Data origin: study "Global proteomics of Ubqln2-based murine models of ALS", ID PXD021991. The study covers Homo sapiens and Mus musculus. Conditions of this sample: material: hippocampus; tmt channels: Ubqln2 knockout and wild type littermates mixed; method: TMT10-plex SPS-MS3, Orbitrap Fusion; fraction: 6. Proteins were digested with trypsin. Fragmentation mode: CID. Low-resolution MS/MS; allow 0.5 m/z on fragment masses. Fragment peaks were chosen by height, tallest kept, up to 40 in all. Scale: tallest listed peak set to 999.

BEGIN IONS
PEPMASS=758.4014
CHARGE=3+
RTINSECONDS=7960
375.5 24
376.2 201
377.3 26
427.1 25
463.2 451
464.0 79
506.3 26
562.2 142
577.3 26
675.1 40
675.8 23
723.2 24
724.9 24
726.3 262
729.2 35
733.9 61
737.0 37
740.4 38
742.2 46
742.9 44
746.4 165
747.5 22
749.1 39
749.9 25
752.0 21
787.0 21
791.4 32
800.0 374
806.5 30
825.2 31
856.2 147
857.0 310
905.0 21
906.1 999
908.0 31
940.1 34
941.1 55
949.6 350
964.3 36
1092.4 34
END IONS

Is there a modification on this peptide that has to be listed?
Yes, it has a TMT 6/10/11-plex tag on the N-terminus, carbamidomethylation on C5, carbamidomethylation on C10 and a TMT 6/10/11-plex tag on K16.

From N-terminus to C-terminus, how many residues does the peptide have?
The peptide is 16 residues long.

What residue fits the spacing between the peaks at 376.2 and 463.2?
The interval measures 87.0 and matches serine (S), residue mass 87.0.

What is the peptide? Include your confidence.
[+229.1629]-YLAGC[+57.0215]GLQSC[+57.0215]QMLVSK[+229.1629] (firm, 99%)

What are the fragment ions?
| m/z | ion |
|---|---|
| 376.2 | y1 |
| 377.3 | y1 13C |
| 463.2 | y2 |
| 464.0 | y2 13C |
| 506.3 | b2 |
| 562.2 | y3 |
| 577.3 | b3 |
| 740.4 | y11^2+ |
| 800.0 | b12^2+ |
| 856.2 | b13^2+ |
| 906.1 | b14^2+ |
| 949.6 | b15^2+ |
| 964.3 | b7 |
| 1092.4 | b8 |

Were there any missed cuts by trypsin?
No, none.

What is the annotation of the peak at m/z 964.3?
The peak at m/z 964.3 is the ion b7, which here means the first 7 residues (YLAGCGL), charge 1+.